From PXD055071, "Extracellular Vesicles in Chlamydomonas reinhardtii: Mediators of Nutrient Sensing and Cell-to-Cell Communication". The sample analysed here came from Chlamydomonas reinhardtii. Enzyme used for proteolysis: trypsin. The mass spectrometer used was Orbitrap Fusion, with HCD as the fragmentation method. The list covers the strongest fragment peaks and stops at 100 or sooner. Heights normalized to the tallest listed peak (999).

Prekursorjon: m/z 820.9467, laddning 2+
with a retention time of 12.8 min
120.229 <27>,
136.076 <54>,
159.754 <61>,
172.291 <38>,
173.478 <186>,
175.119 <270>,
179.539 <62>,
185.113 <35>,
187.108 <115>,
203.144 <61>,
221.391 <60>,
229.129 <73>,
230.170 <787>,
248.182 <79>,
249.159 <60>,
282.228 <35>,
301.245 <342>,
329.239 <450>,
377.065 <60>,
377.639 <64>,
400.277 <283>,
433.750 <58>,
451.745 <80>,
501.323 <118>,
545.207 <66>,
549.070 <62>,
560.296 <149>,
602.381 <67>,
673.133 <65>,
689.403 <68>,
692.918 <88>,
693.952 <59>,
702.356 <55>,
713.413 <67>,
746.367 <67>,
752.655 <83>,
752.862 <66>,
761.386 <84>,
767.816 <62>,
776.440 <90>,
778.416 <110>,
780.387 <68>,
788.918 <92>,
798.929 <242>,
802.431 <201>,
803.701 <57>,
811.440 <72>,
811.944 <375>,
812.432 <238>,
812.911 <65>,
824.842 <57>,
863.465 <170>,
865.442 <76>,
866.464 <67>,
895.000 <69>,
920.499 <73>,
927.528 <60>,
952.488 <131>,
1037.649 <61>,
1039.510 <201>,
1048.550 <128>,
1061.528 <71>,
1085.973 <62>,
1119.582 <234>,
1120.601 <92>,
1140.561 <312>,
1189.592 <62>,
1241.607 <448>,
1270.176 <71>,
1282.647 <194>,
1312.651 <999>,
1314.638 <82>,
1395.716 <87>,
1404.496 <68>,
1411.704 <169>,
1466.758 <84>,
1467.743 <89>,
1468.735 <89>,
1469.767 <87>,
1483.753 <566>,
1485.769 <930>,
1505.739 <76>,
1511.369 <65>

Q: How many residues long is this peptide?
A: 14 residues.

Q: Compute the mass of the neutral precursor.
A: Subtract 1.00728 from the m/z and multiply the result by 2: 1639.879 Da.

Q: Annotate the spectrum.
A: 175.12 [y1 +R] | 778.42 [y7] | 865.44 [y8 +S] | 952.49 [y9 +S] | 1039.51 [y10 +S] | 1140.56 [y11 +T] | 1241.61 [y12 +T] | 1312.65 [y13 +A] | 329.24 [b1 +(tmt)-V] | 400.28 [b2 +A] | 501.32 [b3 +T] | 602.38 [b4 +T] | 689.40 [b5 +S] | 776.44 [b6 +S] | 863.47 [b7 +S] | 920.50 [b8 +G] | 1048.55 [b9 +Q] | 1119.58 [b10 +A] | 1282.65 [b11 +Y] | 1395.72 [b12 +I] | 1466.76 [b13 +A] | 229.13 [y2-NH3] | 761.39 [y7-NH3] | 301.25 [a1] | 811.94 [precursor-H2O²⁺] | 812.43 [precursor-NH3²⁺] | 136.08 [Imm-Y] | 230.17 [tag ion]

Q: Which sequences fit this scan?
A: (tmt)-VATTSSSGQAYIAR
Match confidence: firm